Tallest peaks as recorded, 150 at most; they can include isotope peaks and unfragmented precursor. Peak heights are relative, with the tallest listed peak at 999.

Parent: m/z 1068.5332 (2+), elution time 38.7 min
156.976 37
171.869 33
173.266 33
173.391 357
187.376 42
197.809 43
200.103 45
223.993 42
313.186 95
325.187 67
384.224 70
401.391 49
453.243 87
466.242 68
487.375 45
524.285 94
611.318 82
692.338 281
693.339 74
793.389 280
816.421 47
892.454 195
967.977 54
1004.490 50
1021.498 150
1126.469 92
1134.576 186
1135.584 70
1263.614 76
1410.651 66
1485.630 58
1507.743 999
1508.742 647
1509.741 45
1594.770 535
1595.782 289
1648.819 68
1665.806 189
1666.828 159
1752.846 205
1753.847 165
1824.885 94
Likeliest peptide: ALQASASPFELEVTPEGFSR
Chance of being right: 99%
Competing matches: none in contention
Calculated mass: 2135.0535 Da; Precursor mass error: -0.8 ppm; Matched intensity: 77%; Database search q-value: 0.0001; From protein: Long-chain-fatty-acid--CoA ligase (lcfB1, A0A0D8FUR8); Residues: 12-31; Protein's organism: Ferrimicrobium acidiphilum; Neutral mass: 2135.052 Da
Labelled peaks: 200.10 = internal-QA; 313.19 = b3; 384.22 = b4; 453.24 = b5-H2O; 466.24 = y4; 524.29 = b6-H2O; 611.32 = b7-H2O; 692.34 = y6; 693.34 = y6+i; 793.39 = y7; 892.45 = y8; 1021.50 = y9; 1134.58 = y10; 1135.58 = y10+i; 1263.61 = y11; 1507.74 = y13; 1508.74 = y13+i; 1509.74 = y13+2i; 1594.77 = y14; 1595.78 = y14+i; 1665.81 = y15; 1752.85 = y16; 1753.85 = y16+i

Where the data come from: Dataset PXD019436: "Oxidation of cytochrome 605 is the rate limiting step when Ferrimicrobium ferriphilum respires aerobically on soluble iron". Species of origin: Ferrimicrobium acidiphilum DSM 19497. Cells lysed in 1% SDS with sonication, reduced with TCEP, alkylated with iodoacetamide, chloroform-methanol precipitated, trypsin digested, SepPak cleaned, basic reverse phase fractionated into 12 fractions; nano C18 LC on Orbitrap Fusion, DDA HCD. Sample conditions: run type: fraction series; strain: DSM 19497; material: cells; fraction: basic reverse phase fraction 10. The proteins underwent trypsin digestion. Which instrument and fragmentation? Orbitrap Fusion and HCD.